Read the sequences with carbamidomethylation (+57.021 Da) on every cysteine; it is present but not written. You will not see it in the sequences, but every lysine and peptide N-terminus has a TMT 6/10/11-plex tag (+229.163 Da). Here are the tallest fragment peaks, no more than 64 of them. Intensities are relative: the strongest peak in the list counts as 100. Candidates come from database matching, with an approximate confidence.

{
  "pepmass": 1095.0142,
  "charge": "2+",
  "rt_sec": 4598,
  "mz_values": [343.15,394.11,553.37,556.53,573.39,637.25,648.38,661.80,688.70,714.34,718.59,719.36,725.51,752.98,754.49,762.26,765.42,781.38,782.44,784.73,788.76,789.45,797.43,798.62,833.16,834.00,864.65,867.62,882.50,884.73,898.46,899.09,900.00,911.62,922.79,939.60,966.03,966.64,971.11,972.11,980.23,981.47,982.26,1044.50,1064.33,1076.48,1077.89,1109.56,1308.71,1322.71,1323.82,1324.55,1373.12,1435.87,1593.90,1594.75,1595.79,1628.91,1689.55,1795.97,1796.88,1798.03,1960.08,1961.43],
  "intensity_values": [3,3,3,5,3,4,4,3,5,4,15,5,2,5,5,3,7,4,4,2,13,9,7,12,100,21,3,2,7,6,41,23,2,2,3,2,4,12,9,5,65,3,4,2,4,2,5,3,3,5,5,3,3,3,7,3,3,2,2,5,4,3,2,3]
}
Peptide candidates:
  HGEEVTPEDVLSAAMYPD: 0.99
Mods: only the fixed ones
Elemental formula: C92[13C]4H146N21[15N]O34S
Theoretical neutral mass: 2188.0197 Da
Backbone bonds with an ion: 10 of 17
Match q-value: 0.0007
Protein match: Pyruvate carboxylase, mitochondrial (PC, P11498)
Protein positions: 998-1015
Observed mass: 2188.014 Da
Peptide ends: one end was not made by the enzyme
Marked peaks:
394.11  y3
553.37  b3
718.59  b11²⁺
754.49  y7
781.38  b5
788.76  b13-H2O²⁺
833.16  b14²⁺
864.65  b6-H2O
867.62  y8
882.50  b6
898.46  b15²⁺
966.64  y9
971.11  b16-H2O²⁺
980.23  b16²⁺
1322.71  b10
1435.87  b11
1593.90  b13
1594.75  b13 M+1
1795.97  b15
1796.88  b15 M+1

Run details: Species of origin: Homo sapiens. Sample details: strain: SK-N-SH; material: cells; extract: streptavidin enrichment of probe-labelled proteins, tryptic peptides; fraction: fraction 2. Protein digestion was performed with trypsin. MS/MS on Orbitrap Fusion, fragmentation by CID. Low-resolution MS/MS; allow 0.5 m/z on fragment masses.